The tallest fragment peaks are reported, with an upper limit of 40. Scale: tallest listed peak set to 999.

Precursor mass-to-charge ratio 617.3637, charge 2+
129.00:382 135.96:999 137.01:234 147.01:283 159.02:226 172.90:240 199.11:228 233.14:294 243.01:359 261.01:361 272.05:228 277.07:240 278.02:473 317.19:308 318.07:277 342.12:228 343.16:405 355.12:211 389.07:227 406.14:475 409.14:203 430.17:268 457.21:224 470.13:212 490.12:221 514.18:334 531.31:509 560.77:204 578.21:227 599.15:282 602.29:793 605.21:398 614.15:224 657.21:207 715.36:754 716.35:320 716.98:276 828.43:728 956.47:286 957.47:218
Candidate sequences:
- YNQILATLGIK: confident
Explained intensity: 47%
Bonds covered: 8 of 10
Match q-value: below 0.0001
From protein: Phycobiliprotein ApcE (Tery_2210, Q112Y5)
Protein positions: 838-848
Neutral mass: 1232.713 Da
Order taken from the database: Y1-N2, G9-I10
Labelled peaks: y(1)-H2O at 129.00 | y(1) at 147.01 | b(2)-NH3 at 261.01 | b(2) at 278.02 | y(3) at 317.19 | b(3)-NH3 at 389.07 | b(3) at 406.14 | y(4) at 430.17 | y(5) at 531.31 | y(6) at 602.29 | b(5)-H2O at 614.15 | y(7) at 715.36 | y(7) isotope at 716.35 | y(8) at 828.43 | y(9) or b(9)-H2O at 956.47

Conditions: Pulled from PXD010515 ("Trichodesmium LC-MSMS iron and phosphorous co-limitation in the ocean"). The sample originates from Trichodesmium erythraeum IMS101. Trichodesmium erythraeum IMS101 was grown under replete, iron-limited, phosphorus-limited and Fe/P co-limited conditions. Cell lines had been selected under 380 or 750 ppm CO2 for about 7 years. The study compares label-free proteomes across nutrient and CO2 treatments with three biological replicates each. Experimental condition: strain: IMS101. Proteolytic enzyme: trypsin. Tandem mass spectra were obtained on Orbitrap Fusion. Expect fragment mass errors of up to 0.5 m/z.